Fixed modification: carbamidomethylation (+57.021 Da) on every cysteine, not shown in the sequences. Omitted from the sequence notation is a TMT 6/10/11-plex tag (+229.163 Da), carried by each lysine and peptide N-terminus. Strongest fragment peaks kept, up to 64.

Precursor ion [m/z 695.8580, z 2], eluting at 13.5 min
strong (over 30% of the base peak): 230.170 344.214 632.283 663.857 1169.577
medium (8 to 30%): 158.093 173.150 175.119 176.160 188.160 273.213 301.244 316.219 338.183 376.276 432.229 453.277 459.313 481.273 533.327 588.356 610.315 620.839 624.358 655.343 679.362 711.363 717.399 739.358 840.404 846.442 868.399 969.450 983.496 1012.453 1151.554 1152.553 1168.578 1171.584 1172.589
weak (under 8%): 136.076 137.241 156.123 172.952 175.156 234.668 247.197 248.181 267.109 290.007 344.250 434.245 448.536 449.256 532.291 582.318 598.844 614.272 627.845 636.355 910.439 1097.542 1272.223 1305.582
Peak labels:
376.276  y1 +K
910.439  y5
344.214  b1 +N
481.273  b2 +H
610.315  b3 +E
739.358  b4 +E
868.399  b5 +E
459.313  y2-CH4SO
588.356  y3-CH4SO
717.399  y4-CH4SO
846.442  y5-CH4SO
983.496  y6-CH4SO
316.219  a1
453.277  a2
582.318  a3
711.363  a4
840.404  a5
663.857  precursor-CH4SO^2
230.170  whole tag
Peptide call: NHEEEM[Oxidation]K (99%)
Formula: C52[13C]8H97N13[15N]2O20S
Theoretical neutral mass: 1389.6964 Da
Error: +3.6 ppm
Share of listed intensity explained: 49%
Residues the ladder does not order: none

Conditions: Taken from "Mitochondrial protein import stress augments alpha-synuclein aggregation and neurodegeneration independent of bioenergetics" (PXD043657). The sample originates from Mus musculus. Recorded for this sample: material: spinal cord, Triton X-100 insoluble fraction; extract: 0.5% Triton X-100 insoluble fraction. Digested with trypsin. Data acquired on Orbitrap Fusion Lumos.